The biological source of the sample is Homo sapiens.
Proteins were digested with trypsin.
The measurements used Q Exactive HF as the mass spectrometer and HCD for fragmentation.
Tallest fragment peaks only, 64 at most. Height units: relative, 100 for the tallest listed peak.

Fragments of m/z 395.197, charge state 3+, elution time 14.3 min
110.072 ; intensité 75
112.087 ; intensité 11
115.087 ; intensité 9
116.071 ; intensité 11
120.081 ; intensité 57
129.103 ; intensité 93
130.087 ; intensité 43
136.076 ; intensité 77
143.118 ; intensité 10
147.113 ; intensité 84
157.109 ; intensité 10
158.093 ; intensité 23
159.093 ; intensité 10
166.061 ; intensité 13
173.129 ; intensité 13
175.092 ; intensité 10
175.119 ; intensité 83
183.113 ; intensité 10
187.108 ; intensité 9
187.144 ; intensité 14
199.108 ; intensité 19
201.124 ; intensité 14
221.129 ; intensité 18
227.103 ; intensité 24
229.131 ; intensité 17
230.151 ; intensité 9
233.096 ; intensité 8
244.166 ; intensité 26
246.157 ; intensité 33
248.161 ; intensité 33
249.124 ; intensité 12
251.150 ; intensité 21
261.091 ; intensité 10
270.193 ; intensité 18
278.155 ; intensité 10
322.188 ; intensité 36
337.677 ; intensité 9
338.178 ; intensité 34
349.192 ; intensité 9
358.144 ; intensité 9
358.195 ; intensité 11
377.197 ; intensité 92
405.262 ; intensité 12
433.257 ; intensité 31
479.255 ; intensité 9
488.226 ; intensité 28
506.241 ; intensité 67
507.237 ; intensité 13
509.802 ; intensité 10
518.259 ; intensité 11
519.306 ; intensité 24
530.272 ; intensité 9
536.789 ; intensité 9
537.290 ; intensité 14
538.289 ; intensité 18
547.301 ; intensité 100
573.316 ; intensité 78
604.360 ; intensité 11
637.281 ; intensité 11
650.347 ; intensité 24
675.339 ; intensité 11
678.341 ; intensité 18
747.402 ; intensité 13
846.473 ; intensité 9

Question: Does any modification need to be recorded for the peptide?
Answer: None.

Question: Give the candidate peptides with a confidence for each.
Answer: {"RIYNMEMAR": "99%"}

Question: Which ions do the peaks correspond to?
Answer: {"175.119": "y1 +R", "246.157": "y2 +A", "377.197": "y3 +M", "506.241": "y4 +E", "637.281": "y5 +M", "270.193": "b2 +RI", "433.257": "b3 +Y", "547.301": "b4 +N", "678.341": "b5 +M", "157.109": "y1-H2O", "158.093": "y1-NH3", "229.131": "y2-NH3", "488.226": "y4-H2O", "530.272": "b4-NH3", "405.262": "a3", "519.306": "a4", "650.347": "a5", "112.087": "immonium R-NH3", "136.076": "immonium Y"}